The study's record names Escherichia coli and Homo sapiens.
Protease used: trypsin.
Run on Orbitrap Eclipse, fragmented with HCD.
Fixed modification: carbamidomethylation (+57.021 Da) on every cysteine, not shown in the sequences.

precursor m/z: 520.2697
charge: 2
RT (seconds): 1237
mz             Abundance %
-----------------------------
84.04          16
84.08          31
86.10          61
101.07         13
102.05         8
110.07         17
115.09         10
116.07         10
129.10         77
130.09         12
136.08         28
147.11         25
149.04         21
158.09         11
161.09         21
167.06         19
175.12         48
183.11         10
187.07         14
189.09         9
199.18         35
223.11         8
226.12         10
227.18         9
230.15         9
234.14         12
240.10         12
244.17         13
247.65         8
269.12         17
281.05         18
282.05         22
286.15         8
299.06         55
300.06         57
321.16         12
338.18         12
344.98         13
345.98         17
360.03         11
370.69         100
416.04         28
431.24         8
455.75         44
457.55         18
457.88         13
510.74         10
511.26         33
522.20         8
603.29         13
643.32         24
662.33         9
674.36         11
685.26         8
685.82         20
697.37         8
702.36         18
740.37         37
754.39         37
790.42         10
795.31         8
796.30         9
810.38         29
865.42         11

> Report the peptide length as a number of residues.
Its length is 8 residues.

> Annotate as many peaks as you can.
y1 +R 175.12
y2 +Y 338.18
y5 +PYV 697.37
y6 +G 754.39
y7^2+ +R 455.75
b2 +ER 286.15
b5 +GPY 603.29
b6 +V 702.36
b7 +Y 865.42
y1-NH3 158.09
y2-NH3 321.16
b2-NH3 269.12
a1 102.05
a6 674.36
p-H2O^2+ 511.26
imm. E-H2O 84.04
imm. Y 136.08

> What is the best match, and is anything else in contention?
ERGPYVYR
Assignment confidence: 0.99

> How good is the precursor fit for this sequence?
From the calculated m/z, 520.2696, an error of +0.2 ppm follows.

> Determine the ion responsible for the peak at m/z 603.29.
Peak at m/z 603.29, assigned b5: the first 5 residues (ERGPY), charge 1+.